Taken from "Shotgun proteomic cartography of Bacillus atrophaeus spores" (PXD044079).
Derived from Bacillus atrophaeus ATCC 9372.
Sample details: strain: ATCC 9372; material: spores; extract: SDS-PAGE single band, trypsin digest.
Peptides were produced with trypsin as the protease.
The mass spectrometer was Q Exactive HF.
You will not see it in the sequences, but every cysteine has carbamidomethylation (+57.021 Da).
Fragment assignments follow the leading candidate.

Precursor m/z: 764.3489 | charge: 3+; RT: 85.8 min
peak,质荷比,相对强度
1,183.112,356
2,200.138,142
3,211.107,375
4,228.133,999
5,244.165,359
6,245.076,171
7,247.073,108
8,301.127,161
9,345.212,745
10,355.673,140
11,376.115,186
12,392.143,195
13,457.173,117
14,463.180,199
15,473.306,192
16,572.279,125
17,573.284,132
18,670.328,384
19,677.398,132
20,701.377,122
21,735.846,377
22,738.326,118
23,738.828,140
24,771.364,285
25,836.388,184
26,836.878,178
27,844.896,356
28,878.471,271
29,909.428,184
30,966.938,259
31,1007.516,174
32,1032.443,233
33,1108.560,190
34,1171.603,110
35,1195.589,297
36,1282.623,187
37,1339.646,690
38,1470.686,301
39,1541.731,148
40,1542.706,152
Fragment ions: a2 at 200.138, b2-NH3 at 211.107, b2 at 228.133, internal-DE at 245.076, internal-MD at 247.073, y3 at 345.212, internal-MDE at 376.115, internal-DEF at 392.143, b4-NH3 at 457.173, internal-DEFA at 463.180, y4 at 473.306, y13++ at 670.328, y6 at 677.398, y14++ at 735.846, y15++ at 771.364, y16-NH3++ at 836.388, y16++ at 844.896, y8 at 878.471, y17++ at 909.428, y18++ at 966.938, y9 at 1007.516, y19++ at 1032.443, y10 at 1108.560, y11 at 1195.589, y12 at 1282.623, y13 at 1339.646, y14 at 1470.686, y15 at 1541.731
Top hit: LNMDEFAMGSSTENSGFKPTK (firm, 99%)
Molecular formula: C97H151N25O35S2
Calculated mass: 2290.0246 Da
Precursor mass error: +0.1 ppm
Share of listed intensity explained: 79%
Backbone bonds with an ion: 15 of 20
Organism: Bacillus atrophaeus